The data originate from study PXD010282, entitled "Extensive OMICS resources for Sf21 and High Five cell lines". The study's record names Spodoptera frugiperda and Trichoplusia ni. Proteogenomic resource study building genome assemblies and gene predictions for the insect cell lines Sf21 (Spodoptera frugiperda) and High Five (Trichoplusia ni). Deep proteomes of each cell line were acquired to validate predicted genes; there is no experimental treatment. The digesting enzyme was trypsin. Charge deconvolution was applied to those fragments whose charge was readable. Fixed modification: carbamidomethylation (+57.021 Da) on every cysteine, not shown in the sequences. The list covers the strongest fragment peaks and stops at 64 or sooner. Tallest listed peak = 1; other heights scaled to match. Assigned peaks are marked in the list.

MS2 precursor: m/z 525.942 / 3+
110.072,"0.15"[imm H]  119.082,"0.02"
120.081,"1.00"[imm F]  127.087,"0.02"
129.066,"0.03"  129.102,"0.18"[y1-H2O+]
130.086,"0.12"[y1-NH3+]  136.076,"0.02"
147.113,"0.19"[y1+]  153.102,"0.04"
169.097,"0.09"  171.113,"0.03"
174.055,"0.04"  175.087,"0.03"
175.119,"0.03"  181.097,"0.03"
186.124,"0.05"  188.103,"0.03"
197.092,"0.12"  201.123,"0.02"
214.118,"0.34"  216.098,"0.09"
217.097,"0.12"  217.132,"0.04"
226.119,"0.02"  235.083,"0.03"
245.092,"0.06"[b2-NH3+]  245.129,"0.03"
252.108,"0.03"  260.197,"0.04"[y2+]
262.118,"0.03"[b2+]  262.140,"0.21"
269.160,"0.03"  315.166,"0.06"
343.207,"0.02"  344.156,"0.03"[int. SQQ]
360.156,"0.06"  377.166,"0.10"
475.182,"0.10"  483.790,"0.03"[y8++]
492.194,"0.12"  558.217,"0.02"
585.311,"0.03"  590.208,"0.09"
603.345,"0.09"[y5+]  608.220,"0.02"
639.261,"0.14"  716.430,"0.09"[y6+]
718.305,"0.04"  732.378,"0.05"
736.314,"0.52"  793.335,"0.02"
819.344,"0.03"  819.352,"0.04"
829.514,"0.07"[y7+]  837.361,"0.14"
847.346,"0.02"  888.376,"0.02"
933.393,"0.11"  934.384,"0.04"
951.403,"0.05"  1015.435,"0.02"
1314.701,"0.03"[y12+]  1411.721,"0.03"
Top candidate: FNSSSSHLISQQIK, 0.99
Elemental formula: C68H110N20O23 | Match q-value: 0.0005 | Order taken from the database: F1-N2, S10-Q12